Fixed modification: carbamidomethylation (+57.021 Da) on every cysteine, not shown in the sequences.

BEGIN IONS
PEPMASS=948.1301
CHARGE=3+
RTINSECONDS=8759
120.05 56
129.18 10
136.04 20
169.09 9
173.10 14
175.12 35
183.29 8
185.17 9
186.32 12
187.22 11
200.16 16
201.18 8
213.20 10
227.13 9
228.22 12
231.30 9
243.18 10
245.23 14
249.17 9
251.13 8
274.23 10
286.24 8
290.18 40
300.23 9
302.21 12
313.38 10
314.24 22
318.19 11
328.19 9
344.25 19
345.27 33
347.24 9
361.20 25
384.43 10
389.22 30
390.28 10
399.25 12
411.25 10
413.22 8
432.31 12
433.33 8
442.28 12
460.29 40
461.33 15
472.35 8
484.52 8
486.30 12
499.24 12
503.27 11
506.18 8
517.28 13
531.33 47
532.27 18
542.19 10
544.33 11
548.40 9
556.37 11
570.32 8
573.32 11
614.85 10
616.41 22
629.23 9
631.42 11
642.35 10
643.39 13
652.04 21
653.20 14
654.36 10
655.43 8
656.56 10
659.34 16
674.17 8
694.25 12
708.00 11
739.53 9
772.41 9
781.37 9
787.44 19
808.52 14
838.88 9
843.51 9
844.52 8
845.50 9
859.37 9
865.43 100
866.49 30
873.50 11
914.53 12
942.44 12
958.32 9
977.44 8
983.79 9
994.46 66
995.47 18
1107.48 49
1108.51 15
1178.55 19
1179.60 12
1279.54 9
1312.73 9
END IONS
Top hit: AAFVAAQQGNASDALFTAIEGNYADAVR as its M+1 isotope (prob. 85%)
Elemental formula: C124H189N35O42
Calculated mass: 2840.3729 Da
Explained intensity: 52%
Bonds covered: 16 of 27
Measured neutral mass: 2841.368 Da (M+1 peak)
Marked peaks:
865.43 → y8
994.46 → y9
120.05 → imm(F)
1107.48 → y10
531.33 → y5 or b6
290.18 → b3
460.29 → y4 or b5
175.12 → y1
345.27 → y3
866.49 → y8 M+1
389.22 → b4
361.20 → a4
652.04 → b14++
136.04 → imm(Y)
787.44 → b8
1178.55 → y11
995.47 → y9 M+1
659.34 → b7
1108.51 → y10 M+1
808.52 → y7
432.31 → a5
942.44 → y18++
1179.60 → y11 M+1
442.28 → b5-H2O or y4-H2O
694.25 → y6
274.23 → y2
642.35 → b7-NH3
390.28 → b4 M+1
1279.54 → y12
328.19 → y3-NH3
977.44 → y9-NH3

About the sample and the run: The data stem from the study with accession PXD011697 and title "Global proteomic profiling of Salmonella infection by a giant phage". Sample details: organism: Salmonella enterica serovar Typhimurium; material: cells; medium: M9CA medium with glucose. The peptides result from digestion with trypsin. Spectra were acquired on Orbitrap Fusion Lumos. MS2 resolution: low (0.5 m/z tolerance).